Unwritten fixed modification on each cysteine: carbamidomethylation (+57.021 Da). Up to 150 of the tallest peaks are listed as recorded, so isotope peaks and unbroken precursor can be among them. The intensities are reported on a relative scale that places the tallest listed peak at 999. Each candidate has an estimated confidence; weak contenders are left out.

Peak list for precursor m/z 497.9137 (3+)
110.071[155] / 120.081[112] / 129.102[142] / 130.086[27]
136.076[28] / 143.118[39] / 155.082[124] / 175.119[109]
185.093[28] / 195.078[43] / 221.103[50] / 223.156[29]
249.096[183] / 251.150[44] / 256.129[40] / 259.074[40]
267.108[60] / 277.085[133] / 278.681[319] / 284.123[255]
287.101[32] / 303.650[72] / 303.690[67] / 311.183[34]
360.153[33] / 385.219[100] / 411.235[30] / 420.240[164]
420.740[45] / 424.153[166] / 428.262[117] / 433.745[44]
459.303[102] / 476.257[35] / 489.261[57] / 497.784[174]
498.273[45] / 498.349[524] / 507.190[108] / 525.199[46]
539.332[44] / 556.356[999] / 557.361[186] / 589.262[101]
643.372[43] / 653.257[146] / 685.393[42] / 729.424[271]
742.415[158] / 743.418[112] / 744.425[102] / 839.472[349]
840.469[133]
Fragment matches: imm. F 120.08; y1-18 129.10; y1-17 130.09; internal PG 155.08; b2-18 259.07; b2 277.09; y5^2 278.68; internal PGE 284.12; internal PGR 311.18; b3-64 360.15; y8-18^2 411.24; y8^2 420.24; y8^2 M+1 420.74; b3 424.15; y4 459.30; b4-18 507.19; b4 525.20; y5-17 539.33; y5 556.36; y5 M+1 557.36; b5-64 589.26; b5 653.26; y6 685.39; y7 742.42; y7 M+1 743.42; y7 M+2 744.43; y8 839.47; y8 M+1 840.47
Peptide: M(+15.99)EFTQPGEPGRVK (0.99)
Chemical formula: C64H102N18O21S | Matched intensity: 64% | Bonds covered: 8 of 12 | Precursor neutral mass: 1490.719 Da | Order taken from the database: M1-E2, G10-K13

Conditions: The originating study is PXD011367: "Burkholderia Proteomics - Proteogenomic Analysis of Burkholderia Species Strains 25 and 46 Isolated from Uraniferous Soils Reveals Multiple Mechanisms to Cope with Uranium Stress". Material from Burkholderia sp. H5.7(2011) was analysed. Digestion protease: trypsin. These spectra were measured on Q Exactive.